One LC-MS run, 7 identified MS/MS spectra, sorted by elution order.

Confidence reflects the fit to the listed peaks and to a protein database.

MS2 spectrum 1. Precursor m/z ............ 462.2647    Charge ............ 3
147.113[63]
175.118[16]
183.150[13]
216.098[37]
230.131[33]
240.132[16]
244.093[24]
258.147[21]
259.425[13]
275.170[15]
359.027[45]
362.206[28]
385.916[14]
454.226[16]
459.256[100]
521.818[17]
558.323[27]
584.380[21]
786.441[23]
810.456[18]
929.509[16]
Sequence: NEVKKLDVPSQK
Assignment confidence: 99%
Interpreted peaks:
147.113[63] [y1]
175.118[16] [unassigned]
183.150[13] [unassigned]
216.098[37] [a2]
230.131[33] [y4++]
240.132[16] [unassigned]
244.093[24] [b2]
258.147[21] [y2-NH3]
259.425[13] [unassigned]
275.170[15] [y2]
359.027[45] [unassigned]
362.206[28] [y3]
385.916[14] [unassigned]
454.226[16] [b4-NH3]
459.256[100] [y4]
521.818[17] [y9++]
558.323[27] [y5]
584.380[21] [unassigned]
786.441[23] [y7]
810.456[18] [unassigned]
929.509[16] [unassigned]

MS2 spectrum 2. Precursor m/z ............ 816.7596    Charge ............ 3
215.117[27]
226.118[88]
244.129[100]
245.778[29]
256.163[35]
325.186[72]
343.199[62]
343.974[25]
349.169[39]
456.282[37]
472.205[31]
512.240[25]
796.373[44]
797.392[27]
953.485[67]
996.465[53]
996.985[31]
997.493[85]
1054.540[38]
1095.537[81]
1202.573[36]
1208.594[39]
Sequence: DKVLSPVDSGNKLVAEGNLYSDK
Assignment confidence: 90%
Interpreted peaks:
215.117[27] [unassigned]
226.118[88] [b2-H2O]
244.129[100] [b2]
245.778[29] [unassigned]
256.163[35] [unassigned]
325.186[72] [b3-H2O]
343.199[62] [b3]
343.974[25] [unassigned]
349.169[39] [y3]
456.282[37] [b4]
472.205[31] [unassigned]
512.240[25] [y4]
796.373[44] [y7]
797.392[27] [unassigned]
953.485[67] [y18++]
996.465[53] [y9]
996.985[31] [y19++]
997.493[85] [unassigned]
1054.540[38] [unassigned]
1095.537[81] [y10]
1202.573[36] [unassigned]
1208.594[39] [y11]

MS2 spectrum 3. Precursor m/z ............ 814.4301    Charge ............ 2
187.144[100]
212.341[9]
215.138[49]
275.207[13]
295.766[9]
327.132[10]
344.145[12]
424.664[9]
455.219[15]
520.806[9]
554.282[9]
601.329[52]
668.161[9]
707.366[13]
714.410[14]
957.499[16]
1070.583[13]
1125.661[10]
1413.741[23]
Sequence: TIVDELNELPNDKK
Assignment confidence: 90%
Interpreted peaks:
187.144[100] [a2]
212.341[9] [unassigned]
215.138[49] [b2]
275.207[13] [y2]
295.766[9] [unassigned]
327.132[10] [int(PND)]
344.145[12] [int(VDE)]
424.664[9] [unassigned]
455.219[15] [unassigned]
520.806[9] [unassigned]
554.282[9] [unassigned]
601.329[52] [y5]
668.161[9] [unassigned]
707.366[13] [y12++]
714.410[14] [y6]
957.499[16] [y8]
1070.583[13] [y9]
1125.661[10] [unassigned]
1413.741[23] [y12]

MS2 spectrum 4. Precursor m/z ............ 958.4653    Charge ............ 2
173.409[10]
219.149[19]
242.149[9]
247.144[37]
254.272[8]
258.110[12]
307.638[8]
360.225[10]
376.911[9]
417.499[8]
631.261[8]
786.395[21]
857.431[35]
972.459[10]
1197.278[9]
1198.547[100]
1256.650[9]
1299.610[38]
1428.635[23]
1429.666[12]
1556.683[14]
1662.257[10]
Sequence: FVIQETPEDAPTGQMPR
Assignment confidence: 99%
Interpreted peaks:
173.409[10] [unassigned]
219.149[19] [a2]
242.149[9] [int(IQ)]
247.144[37] [b2]
254.272[8] [unassigned]
258.110[12] [int(QE)]
307.638[8] [unassigned]
360.225[10] [b3]
376.911[9] [unassigned]
417.499[8] [unassigned]
631.261[8] [unassigned]
786.395[21] [y7]
857.431[35] [y8]
972.459[10] [y9]
1197.278[9] [unassigned]
1198.547[100] [y11]
1256.650[9] [unassigned]
1299.610[38] [y12]
1428.635[23] [y13]
1429.666[12] [unassigned]
1556.683[14] [y14]
1662.257[10] [unassigned]

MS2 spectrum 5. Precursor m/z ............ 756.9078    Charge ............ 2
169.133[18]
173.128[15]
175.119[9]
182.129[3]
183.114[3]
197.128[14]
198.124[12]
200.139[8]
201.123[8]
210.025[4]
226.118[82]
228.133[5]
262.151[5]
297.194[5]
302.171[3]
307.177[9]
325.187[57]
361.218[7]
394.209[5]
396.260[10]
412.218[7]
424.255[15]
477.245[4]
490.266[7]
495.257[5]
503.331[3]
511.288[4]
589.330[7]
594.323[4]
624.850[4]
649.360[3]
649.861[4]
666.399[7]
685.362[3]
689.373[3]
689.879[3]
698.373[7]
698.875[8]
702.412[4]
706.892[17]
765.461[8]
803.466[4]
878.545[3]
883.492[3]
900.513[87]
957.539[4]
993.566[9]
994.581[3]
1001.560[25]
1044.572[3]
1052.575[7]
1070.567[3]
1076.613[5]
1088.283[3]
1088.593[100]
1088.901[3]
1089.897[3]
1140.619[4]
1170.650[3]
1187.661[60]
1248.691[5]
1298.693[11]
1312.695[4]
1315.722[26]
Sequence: TVTAM[Oxidation]DIVYSLKR
Assignment confidence: 90%
Interpreted peaks:
169.133[18] [unassigned]
173.128[15] [a2]
175.119[9] [y1]
182.129[3] [unassigned]
183.114[3] [b2-H2O]
197.128[14] [unassigned]
198.124[12] [unassigned]
200.139[8] [unassigned]
201.123[8] [b2]
210.025[4] [unassigned]
226.118[82] [unassigned]
228.133[5] [unassigned]
262.151[5] [unassigned]
297.194[5] [unassigned]
302.171[3] [b3]
307.177[9] [unassigned]
325.187[57] [unassigned]
361.218[7] [unassigned]
394.209[5] [unassigned]
396.260[10] [unassigned]
412.218[7] [unassigned]
424.255[15] [unassigned]
477.245[4] [unassigned]
490.266[7] [unassigned]
495.257[5] [unassigned]
503.331[3] [y4]
511.288[4] [unassigned]
589.330[7] [unassigned]
594.323[4] [unassigned]
624.850[4] [unassigned]
649.360[3] [y5-NH3]
649.861[4] [unassigned]
666.399[7] [y5]
685.362[3] [unassigned]
689.373[3] [unassigned]
689.879[3] [unassigned]
698.373[7] [unassigned]
698.875[8] [unassigned]
702.412[4] [unassigned]
706.892[17] [unassigned]
765.461[8] [y6]
803.466[4] [unassigned]
878.545[3] [y7]
883.492[3] [unassigned]
900.513[87] [unassigned]
957.539[4] [unassigned]
993.566[9] [y8]
994.581[3] [unassigned]
1001.560[25] [unassigned]
1044.572[3] [unassigned]
1052.575[7] [unassigned]
1070.567[3] [unassigned]
1076.613[5] [y9-CH4SO]
1088.283[3] [unassigned]
1088.593[100] [unassigned]
1088.901[3] [unassigned]
1089.897[3] [unassigned]
1140.619[4] [y9]
1170.650[3] [unassigned]
1187.661[60] [unassigned]
1248.691[5] [y11-CH4SO]
1298.693[11] [unassigned]
1312.695[4] [y11]
1315.722[26] [unassigned]
Probable co-eluting peptide: VPQVSTPTLVEVSR (2+), giving 197.128: b2 | 262.151: y2 | 325.187: b3 | 361.218: y3 | 424.255: b4 | 490.266: y4 | 511.288: b5 | 589.330: y5 | 702.412: y6 | 803.466: y7 | 900.513: y8 | 1001.560: y9 | 1088.593: y10 | 1187.661: y11 | 1315.722: y12

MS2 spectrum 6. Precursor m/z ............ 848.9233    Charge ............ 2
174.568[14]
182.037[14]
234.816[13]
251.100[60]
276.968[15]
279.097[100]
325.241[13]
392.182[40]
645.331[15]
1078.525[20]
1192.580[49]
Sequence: DYIINDISSSNNITK
Assignment confidence: 90%
Interpreted peaks:
174.568[14] [unassigned]
182.037[14] [unassigned]
234.816[13] [unassigned]
251.100[60] [a2]
276.968[15] [unassigned]
279.097[100] [b2]
325.241[13] [unassigned]
392.182[40] [b3]
645.331[15] [unassigned]
1078.525[20] [y10]
1192.580[49] [y11]

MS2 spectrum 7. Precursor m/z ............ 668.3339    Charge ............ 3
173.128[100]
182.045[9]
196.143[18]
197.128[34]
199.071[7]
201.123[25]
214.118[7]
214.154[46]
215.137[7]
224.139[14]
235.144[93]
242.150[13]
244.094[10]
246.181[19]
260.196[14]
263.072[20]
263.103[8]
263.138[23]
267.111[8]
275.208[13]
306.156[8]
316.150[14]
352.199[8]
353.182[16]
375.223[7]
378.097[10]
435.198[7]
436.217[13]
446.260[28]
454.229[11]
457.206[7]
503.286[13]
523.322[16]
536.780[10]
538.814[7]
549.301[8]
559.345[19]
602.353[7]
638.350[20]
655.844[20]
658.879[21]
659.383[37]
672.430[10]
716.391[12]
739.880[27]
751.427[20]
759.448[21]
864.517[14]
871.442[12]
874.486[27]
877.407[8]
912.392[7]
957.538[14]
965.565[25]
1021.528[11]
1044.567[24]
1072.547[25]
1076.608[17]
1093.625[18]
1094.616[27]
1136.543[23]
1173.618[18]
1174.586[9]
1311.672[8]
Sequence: VYFDPAHESGAINVNEIK
Assignment confidence: 99%
Interpreted peaks:
173.128[100] [unassigned]
182.045[9] [unassigned]
196.143[18] [unassigned]
197.128[34] [unassigned]
199.071[7] [unassigned]
201.123[25] [unassigned]
214.118[7] [unassigned]
214.154[46] [unassigned]
215.137[7] [unassigned]
224.139[14] [unassigned]
235.144[93] [a2]
242.150[13] [unassigned]
244.094[10] [unassigned]
246.181[19] [unassigned]
260.196[14] [y2]
263.072[20] [unassigned]
263.103[8] [unassigned]
263.138[23] [b2]
267.111[8] [unassigned]
275.208[13] [unassigned]
306.156[8] [int(PAH)]
316.150[14] [unassigned]
352.199[8] [unassigned]
353.182[16] [unassigned]
375.223[7] [unassigned]
378.097[10] [unassigned]
435.198[7] [int(PAHE)]
436.217[13] [unassigned]
446.260[28] [unassigned]
454.229[11] [unassigned]
457.206[7] [int(NVNE)]
503.286[13] [y4]
523.322[16] [unassigned]
536.780[10] [unassigned]
538.814[7] [unassigned]
549.301[8] [unassigned]
559.345[19] [unassigned]
602.353[7] [y5]
638.350[20] [unassigned]
655.844[20] [y12++]
658.879[21] [unassigned]
659.383[37] [unassigned]
672.430[10] [unassigned]
716.391[12] [y6]
739.880[27] [y14++]
751.427[20] [unassigned]
759.448[21] [unassigned]
864.517[14] [unassigned]
871.442[12] [unassigned]
874.486[27] [unassigned]
877.407[8] [unassigned]
912.392[7] [unassigned]
957.538[14] [y9]
965.565[25] [unassigned]
1021.528[11] [unassigned]
1044.567[24] [y10]
1072.547[25] [unassigned]
1076.608[17] [unassigned]
1093.625[18] [unassigned]
1094.616[27] [unassigned]
1136.543[23] [unassigned]
1173.618[18] [y11]
1174.586[9] [unassigned]
1311.672[8] [unassigned]
Probable co-eluting peptide: QIQTLIDTFKK (2+), giving 242.150: b2 | 275.208: y2 | 523.322: y4 | 638.350: y5 | 864.517: y7 | 965.565: y8 | 1093.625: y9

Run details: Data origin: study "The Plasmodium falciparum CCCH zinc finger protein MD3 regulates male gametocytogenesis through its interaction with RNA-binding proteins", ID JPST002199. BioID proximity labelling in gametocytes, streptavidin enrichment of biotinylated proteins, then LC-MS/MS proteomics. Sample details: organism: Plasmodium falciparum. The peptides come from proteins digested with trypsin. The peptide ions were fragmented by HCD.